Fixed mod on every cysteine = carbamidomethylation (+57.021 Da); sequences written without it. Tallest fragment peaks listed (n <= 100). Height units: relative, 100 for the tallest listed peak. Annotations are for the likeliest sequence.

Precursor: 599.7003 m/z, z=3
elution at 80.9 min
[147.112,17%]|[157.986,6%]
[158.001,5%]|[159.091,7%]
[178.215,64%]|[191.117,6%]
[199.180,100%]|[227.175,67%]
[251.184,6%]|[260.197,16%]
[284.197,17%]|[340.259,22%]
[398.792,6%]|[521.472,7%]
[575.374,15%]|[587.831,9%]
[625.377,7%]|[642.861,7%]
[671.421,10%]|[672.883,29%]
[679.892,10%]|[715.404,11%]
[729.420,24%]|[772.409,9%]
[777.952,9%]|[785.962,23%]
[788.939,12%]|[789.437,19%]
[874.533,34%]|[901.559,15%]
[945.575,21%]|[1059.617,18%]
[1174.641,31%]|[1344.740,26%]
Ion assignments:
ion	m/z
y1 +K	147.112
y2 +L	260.197
y5 +TTL	575.374
y7 +GK[GG]	874.533
y8 +A	945.575
y9 +N	1059.617
y10 +D	1174.641
y10²⁺	587.831
y12 +GL	1344.740
y12²⁺	672.883
y13²⁺ +L	729.420
y14²⁺ +L	785.962
b2 +IL	227.175
b3 +L	340.259
a2	199.180
int LLG	284.197
Peptide call: ILLLGLDNAGK[GG]TTLLK [secure]
Modifications: a diglycine remnant of ubiquitin on K11
Elemental formula: C81H145N21O24
Intensity explained: 68%
Bond coverage: 10 of 15
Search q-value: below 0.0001
From protein: ADP-ribosylation factor-like protein 3 (ARL3, P36405)
Location: 20-35
Organism: Homo sapiens

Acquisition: The sample derives from Homo sapiens. Recorded for this sample: strain: HEK293T; material: cells; genotype: mysterin RING finger mutant (H4014N) overexpression; extract: K-ε-GG ubiquitin remnant peptide enrichment. Proteins were subjected to digestion with trypsin. The measurements used Orbitrap Fusion Lumos as the mass spectrometer and HCD for fragmentation.